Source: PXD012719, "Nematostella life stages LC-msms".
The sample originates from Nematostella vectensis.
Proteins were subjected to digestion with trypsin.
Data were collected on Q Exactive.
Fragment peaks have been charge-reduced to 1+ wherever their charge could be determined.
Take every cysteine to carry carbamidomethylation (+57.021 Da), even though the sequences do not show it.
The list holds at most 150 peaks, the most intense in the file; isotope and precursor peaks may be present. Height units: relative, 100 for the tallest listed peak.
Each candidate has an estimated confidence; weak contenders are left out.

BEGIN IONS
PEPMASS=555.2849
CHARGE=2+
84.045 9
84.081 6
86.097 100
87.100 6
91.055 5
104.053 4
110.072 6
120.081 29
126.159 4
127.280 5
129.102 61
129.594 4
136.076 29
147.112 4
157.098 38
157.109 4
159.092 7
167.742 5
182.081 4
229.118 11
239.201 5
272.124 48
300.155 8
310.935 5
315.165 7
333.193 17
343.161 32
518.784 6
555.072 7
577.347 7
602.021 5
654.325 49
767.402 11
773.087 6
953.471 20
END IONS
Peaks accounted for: 86.097 -> immonium L/I; 129.102 -> a1; 654.325 -> y5; 272.124 -> b2; 157.098 -> b1; 343.161 -> b3; 136.076 -> immonium Y; 953.471 -> y8; 333.193 -> y2; 767.402 -> y6; 300.155 -> internal DAI; 315.165 -> a3; 159.092 -> immonium W; 84.081 -> immonium K-NH3; 87.100 -> immonium L/I 13C; 147.112 -> y1
Peptide matches: {"[Carbamyl]-LDAIYGTWK": 0.90}
Theoretical neutral mass: 1108.5553 Da
Mass error: -0.1 ppm
Cleavages seen: 6 of 8
From protein: Large ribosomal subunit protein uL4 C-terminal domain-containing protein (NEMVEDRAFT_v1g237610, A7SZ61)
Neutral mass: 1108.555 Da